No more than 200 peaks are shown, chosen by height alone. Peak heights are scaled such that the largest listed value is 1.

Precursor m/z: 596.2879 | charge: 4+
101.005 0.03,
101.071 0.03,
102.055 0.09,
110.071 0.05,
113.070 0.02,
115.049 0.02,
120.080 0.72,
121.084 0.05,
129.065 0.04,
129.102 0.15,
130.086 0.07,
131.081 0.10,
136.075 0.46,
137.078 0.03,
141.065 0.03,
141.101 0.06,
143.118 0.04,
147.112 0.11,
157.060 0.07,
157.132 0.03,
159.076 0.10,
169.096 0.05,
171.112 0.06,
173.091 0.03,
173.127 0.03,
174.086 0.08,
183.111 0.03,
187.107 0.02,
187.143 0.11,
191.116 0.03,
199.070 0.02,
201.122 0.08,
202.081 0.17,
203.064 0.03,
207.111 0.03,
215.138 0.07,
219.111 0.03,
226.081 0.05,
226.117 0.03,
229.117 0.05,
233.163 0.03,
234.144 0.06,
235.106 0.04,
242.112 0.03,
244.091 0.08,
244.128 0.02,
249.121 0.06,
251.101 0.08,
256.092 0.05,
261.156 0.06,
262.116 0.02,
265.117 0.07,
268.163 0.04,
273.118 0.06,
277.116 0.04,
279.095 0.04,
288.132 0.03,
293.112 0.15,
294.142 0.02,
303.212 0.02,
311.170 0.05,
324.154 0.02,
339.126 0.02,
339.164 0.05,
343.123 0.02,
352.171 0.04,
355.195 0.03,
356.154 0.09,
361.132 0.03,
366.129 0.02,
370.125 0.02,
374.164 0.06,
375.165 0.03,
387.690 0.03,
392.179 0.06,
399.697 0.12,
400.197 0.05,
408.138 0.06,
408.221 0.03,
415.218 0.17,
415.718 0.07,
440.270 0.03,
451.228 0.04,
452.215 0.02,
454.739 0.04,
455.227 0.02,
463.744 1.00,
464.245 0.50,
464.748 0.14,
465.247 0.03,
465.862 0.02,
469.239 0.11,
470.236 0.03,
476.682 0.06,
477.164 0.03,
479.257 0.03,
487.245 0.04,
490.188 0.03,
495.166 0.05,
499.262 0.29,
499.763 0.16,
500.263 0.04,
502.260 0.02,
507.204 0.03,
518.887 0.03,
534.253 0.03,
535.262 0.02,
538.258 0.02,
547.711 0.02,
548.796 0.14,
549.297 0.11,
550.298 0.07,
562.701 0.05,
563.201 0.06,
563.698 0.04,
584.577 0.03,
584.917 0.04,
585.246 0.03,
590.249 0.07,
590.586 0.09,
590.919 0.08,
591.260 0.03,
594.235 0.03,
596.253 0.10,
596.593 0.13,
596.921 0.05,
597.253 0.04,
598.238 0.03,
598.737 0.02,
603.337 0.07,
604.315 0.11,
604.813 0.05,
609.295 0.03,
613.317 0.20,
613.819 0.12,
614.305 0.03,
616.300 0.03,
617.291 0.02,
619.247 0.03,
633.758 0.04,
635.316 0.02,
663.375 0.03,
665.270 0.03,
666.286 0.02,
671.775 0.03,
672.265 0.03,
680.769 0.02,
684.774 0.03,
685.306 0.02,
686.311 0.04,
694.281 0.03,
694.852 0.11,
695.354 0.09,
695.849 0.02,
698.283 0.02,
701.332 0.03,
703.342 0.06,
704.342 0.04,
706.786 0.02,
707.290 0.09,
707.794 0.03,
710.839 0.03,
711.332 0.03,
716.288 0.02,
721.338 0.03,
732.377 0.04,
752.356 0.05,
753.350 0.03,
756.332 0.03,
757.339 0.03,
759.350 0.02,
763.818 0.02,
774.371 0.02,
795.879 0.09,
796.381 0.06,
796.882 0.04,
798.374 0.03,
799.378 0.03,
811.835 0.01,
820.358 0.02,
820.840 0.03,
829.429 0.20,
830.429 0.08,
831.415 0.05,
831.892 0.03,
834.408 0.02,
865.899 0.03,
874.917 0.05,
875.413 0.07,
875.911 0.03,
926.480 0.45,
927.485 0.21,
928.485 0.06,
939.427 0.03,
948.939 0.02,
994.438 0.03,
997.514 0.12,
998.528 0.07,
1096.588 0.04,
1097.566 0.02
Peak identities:
147.112 y1 +K
303.212 y2 +R
440.270 y3 +H
603.337 y4 +Y
732.377 y5 +E
829.429 y6 +P
415.218 y6²⁺
926.480 y7 +P
463.744 y7²⁺
997.514 y8 +A
499.262 y8²⁺
1096.588 y9 +V
548.796 y9²⁺
613.317 y10²⁺ +E
694.852 y11²⁺ +Y
752.356 y12²⁺ +D
795.879 y13²⁺ +S
874.917 y15²⁺ +SA
202.081 b2 +NS
273.118 b3 +A
374.164 b4 +T
487.245 b5 +L
994.438 b10
129.102 y1-H2O
130.086 y1-NH3
454.739 y7-H2O²⁺
455.227 y7-NH3²⁺
604.315 y10-H2O²⁺
865.899 y15-H2O²⁺
256.092 b3-NH3
356.154 b4-H2O
469.239 b5-H2O
616.300 b6-H2O
617.291 b6-NH3
703.342 b7-H2O
774.371 b8-H2O
174.086 a2
131.081 internal-SA-CO
141.065 internal-SA-H2O
141.101 internal-AP-CO
143.118 internal-VA-CO
159.076 internal-SA
169.096 internal-AP
171.112 internal-VA
173.091 internal-AT
187.143 internal-TL-CO
201.122 internal-EV-CO
203.064 internal-SD
207.111 internal-FS-CO
215.138 internal-TL
229.117 internal-EV
235.106 internal-FS
251.101 internal-DY-CO
265.117 internal-YE-CO
268.163 internal-VAP
279.095 internal-DY
293.112 internal-YE
324.154 internal-PPE
361.132 internal-SASD
366.129 internal-SDY
392.179 internal-YEV
408.138 internal-DYE
507.204 internal-DYEV
102.055 Imm-E
110.071 Imm-H
120.080 Imm-F
136.075 Imm-Y
121.084 Imm-F isotope
137.078 Imm-Y isotope
375.165 b4 isotope
415.718 y6²⁺ isotope
464.245 y7²⁺ isotope
464.748 y7²⁺ 2nd isotope
465.247 y7²⁺ 3rd isotope
499.763 y8²⁺ isotope
500.263 y8²⁺ 2nd isotope
549.297 y9²⁺ isotope
604.813 y10-H2O²⁺ isotope
613.819 y10²⁺ isotope
695.354 y11²⁺ isotope
704.342 b7-H2O isotope
796.381 y13²⁺ isotope
796.882 y13²⁺ 2nd isotope
830.429 y6 isotope
875.413 y15²⁺ isotope
875.911 y15²⁺ 2nd isotope
927.485 y7 isotope
928.485 y7 2nd isotope
First choice: NSATLFSASDYEVAPPEYHRK (confidence 99%)
Theoretical neutral mass: 2381.1288 Da; Error: -2.6 ppm; Intensity explained: 69%; Protein's organism: Homo sapiens; Precursor neutral mass: 2381.122 Da; Order not fixed by the main ion series: N1-S2, S7-A8

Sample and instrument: Species sampled: Homo sapiens. The peptides come from proteins digested with trypsin. The method of fragmentation was HCD.